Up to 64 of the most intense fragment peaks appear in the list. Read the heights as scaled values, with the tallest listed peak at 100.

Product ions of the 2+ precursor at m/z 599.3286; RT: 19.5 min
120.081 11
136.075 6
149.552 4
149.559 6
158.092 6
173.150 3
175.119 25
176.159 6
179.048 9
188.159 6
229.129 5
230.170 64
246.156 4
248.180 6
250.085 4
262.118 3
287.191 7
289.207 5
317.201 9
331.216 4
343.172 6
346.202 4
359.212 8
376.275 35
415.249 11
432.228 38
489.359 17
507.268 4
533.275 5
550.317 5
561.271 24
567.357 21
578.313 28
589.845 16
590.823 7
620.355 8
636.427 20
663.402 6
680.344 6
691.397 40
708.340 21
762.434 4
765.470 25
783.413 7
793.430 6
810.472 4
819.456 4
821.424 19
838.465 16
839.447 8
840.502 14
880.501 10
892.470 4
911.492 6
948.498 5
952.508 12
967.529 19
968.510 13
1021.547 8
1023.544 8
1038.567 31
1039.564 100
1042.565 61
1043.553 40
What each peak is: {"175.119": "y1 +R", "246.156": "y2 +A", "507.268": "y4 +FN", "620.355": "y5 +L", "783.413": "y6 +Y", "287.191": "b1 +[TMT6plex]-G", "415.249": "b2 +Q", "578.313": "b3 +Y", "691.397": "b4 +L", "838.465": "b5 +F", "952.508": "b6 +N", "1023.544": "b7 +A", "158.092": "y1-NH3", "229.129": "y2-NH3", "343.172": "y3-NH3", "550.317": "a3", "663.402": "a4", "810.472": "a5", "590.823": "parent-NH3++", "120.081": "imm F", "136.075": "imm Y", "230.170": "cleaved tag"}
Candidates, best first:
  [TMT6plex]-GQYLFNAR - near certain, 99%
Monoisotopic mass: 1196.6505 Da | Matched intensity: 31% | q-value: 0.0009 | Protein: Elongation factor G, mitochondrial (MEF1, G0SBX5) | Protein positions: 931-938 | Species: Chaetomium thermophilum | Residues whose order the peaks leave open: none

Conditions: Organism of origin: Thermochaetoides thermophila. Conditions of this sample: strain: CGMCC 3.17990; material: mycelium; medium: CCM medium; time: 3 days growth; temperature: 30, 50 and 55 °C mixed in one TMT set; fraction: 11. For digestion, trypsin was used. MS instrument: Q Exactive Plus | fragmentation: HCD.